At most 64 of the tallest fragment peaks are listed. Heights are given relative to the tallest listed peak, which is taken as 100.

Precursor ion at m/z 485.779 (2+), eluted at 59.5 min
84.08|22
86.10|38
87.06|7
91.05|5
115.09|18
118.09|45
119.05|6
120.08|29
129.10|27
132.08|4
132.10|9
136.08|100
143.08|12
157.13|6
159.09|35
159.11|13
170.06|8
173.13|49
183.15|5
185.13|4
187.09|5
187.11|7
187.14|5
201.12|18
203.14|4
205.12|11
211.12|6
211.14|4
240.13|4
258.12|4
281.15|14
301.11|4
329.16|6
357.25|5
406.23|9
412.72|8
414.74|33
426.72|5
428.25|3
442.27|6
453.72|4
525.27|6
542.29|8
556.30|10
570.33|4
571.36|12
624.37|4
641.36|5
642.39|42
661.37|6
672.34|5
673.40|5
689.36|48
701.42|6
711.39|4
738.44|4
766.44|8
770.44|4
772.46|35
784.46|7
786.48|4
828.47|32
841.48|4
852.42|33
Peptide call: AAWARPLSV
Confidence: firm, 99%
Modified residues: none | Calculated monoisotopic mass: 969.5396 Da | Intensity explained: 36% | Cleavages seen: 6 of 8 | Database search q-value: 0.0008 | Organism: Homo sapiens | Observed mass: 969.543 Da
Fragment assignments: 118.09 -> y1, 642.39 -> y6, 86.10 -> imm(L/I), 159.09 -> imm(W), 414.74 -> y7(2+), 828.47 -> y7, 115.09 -> a2, 143.08 -> b2, 571.36 -> y5, 205.12 -> y2, 556.30 -> b5, 406.23 -> y7-NH3(2+), 766.44 -> b7, 187.11 -> y2-H2O, 329.16 -> b3, 738.44 -> a7

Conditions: This one is from Homo sapiens. The sample: run type: fraction series; strain: SK-N-MC expressing HLA-A*02:01; material: cells; health: Ewing sarcoma; treatment: interferon gamma; dose: 100 IU/mL; time: 24 h; extract: HLA class I peptides (bb7.2 immunoprecipitation); fraction: 1. Protease treatment was omitted before the peptides were measured. For these measurements the instrument was Orbitrap Fusion and fragmentation was done by HCD.